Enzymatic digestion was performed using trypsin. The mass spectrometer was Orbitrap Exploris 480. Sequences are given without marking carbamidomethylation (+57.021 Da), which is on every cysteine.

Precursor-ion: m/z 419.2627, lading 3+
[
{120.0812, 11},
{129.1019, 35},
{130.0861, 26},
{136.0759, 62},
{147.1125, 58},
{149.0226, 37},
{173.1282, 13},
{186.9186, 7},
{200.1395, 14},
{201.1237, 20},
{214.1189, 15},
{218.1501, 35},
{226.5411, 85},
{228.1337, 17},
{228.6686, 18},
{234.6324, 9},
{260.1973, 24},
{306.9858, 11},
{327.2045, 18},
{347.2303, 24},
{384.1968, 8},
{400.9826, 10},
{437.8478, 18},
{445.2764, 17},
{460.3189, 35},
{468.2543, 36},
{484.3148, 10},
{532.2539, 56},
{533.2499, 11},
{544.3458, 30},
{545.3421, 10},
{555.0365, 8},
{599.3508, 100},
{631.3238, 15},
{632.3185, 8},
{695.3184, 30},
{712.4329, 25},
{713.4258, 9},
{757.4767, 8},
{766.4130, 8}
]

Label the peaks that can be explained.
y1 +K at 147.1125 | y2 +A at 218.1501 | y4 +NI at 445.2764 | y5 +V at 544.3458 | b5 at 599.3508 | b6 +I at 712.4329 | y1-H2O at 129.1019 | y1-NH3 at 130.0861 | y2-H2O at 200.1395 | y2-NH3 at 201.1237 | internal IVN at 327.2045

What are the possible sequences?
LRTIDIVNIAK
Certainty: secure
Competing matches: -